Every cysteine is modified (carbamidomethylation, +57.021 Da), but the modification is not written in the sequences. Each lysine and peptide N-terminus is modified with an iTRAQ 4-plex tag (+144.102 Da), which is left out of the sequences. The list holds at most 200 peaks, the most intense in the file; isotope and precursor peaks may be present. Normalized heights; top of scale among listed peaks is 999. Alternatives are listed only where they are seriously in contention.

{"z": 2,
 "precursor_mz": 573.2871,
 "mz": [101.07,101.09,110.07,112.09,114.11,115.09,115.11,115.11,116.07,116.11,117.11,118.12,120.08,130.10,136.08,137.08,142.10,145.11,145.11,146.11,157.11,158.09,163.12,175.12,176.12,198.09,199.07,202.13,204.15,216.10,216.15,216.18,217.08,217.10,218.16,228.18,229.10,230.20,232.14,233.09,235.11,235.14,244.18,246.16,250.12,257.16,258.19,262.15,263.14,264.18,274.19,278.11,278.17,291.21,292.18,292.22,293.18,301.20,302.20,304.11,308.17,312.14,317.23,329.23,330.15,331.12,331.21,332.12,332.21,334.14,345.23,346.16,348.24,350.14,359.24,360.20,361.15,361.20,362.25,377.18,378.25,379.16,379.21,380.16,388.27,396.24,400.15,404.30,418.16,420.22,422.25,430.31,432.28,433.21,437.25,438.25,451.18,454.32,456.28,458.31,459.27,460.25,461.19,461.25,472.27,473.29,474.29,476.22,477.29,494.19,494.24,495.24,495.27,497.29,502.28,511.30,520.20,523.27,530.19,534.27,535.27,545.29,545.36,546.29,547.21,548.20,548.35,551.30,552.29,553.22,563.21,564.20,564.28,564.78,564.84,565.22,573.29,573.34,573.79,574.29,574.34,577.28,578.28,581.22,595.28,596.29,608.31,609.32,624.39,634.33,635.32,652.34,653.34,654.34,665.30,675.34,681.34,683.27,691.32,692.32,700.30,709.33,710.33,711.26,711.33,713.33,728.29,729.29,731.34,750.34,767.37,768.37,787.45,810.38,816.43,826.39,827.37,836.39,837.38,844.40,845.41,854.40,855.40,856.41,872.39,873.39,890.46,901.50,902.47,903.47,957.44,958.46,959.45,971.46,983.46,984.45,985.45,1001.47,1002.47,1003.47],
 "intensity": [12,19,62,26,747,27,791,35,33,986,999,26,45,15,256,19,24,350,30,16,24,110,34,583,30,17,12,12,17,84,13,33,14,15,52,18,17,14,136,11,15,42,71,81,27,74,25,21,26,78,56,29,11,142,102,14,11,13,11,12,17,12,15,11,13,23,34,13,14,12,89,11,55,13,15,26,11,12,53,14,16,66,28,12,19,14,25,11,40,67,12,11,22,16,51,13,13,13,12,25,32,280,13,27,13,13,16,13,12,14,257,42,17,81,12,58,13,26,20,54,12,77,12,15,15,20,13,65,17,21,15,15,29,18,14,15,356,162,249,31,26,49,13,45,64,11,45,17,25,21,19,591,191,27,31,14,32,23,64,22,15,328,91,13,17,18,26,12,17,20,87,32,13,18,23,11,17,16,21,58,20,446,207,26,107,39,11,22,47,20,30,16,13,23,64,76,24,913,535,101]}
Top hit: FSDTNYVR
Estimated confidence: 0.99
Other candidates: nothing close
Monoisotopic mass: 1144.5635 Da; Bond coverage: 7 of 7; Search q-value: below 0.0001; Neutral mass: 1144.560 Da; Order taken from the database: none
Peak labels: 175.12 -> y1 +R, 274.19 -> y2 +V, 437.25 -> y3 +Y, 551.30 -> y4 +N, 652.34 -> y5 +T, 767.37 -> y6 +D, 854.40 -> y7 +S, 292.18 -> b1 +F, 379.21 -> b2 +S, 494.24 -> b3 +D, 595.28 -> b4 +T, 709.33 -> b5 +N, 872.39 -> b6 +Y, 971.46 -> b7 +V, 157.11 -> y1-H2O, 158.09 -> y1-NH3, 257.16 -> y2-NH3, 420.22 -> y3-NH3, 534.27 -> y4-NH3, 634.33 -> y5-H2O, 750.34 -> y6-NH3, 836.39 -> y7-H2O, 837.38 -> y7-NH3, 476.22 -> b3-H2O, 577.28 -> b4-H2O, 691.32 -> b5-H2O, 264.18 -> a1, 681.34 -> a5, 844.40 -> a6, 564.28 -> prec-H2O++, 573.29 -> prec++, 198.09 -> internal TN-H2O, 199.07 -> internal DT-H2O, 216.10 -> internal TN, 217.08 -> internal DT, 235.14 -> internal YV-CO, 250.12 -> internal NY-CO, 263.14 -> internal YV, 278.11 -> internal NY, 304.11 -> internal SDT, 331.12 -> internal DTN, 361.15 -> internal TNY-H2O, 377.18 -> internal NYV, 379.16 -> internal TNY, 418.16 -> internal SDTN, 494.19 -> internal DTNY, 112.09 -> Imm-R-NH3, 120.08 -> Imm-F, 136.08 -> Imm-Y, 145.11 -> whole tag, 114.11 -> tag reporter, 115.11 -> tag reporter, 115.11 -> tag reporter, 116.11 -> tag reporter, 117.11 -> tag reporter, 118.12 -> tag reporter iso1, 137.08 -> Imm-Y iso1, 146.11 -> whole tag iso1, 176.12 -> y1 iso1, 293.18 -> b1 iso1, 380.16 -> internal TNY iso1, 438.25 -> y3 iso1, 495.24 -> b3 iso1, 535.27 -> y4-NH3 iso1, 564.78 -> prec-H2O++ iso1, 573.79 -> prec++ iso1, 574.29 -> prec++ iso2, 578.28 -> b4-H2O iso1, 596.29 -> b4 iso1, 653.34 -> y5 iso1, 654.34 -> y5 iso2, 692.32 -> b5-H2O iso1, 710.33 -> b5 iso1, 711.33 -> b5 iso2, 768.37 -> y6 iso1, 845.41 -> a6 iso1, 855.40 -> y7 iso1, 856.41 -> y7 iso2, 873.39 -> b6 iso1

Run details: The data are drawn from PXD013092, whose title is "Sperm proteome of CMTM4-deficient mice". Sample: Mus musculus. The sample: material: sperm; itraq mix: Cmtm4 knockout and wild type. Enzymatic digestion was performed using trypsin. MS instrument: Q Exactive.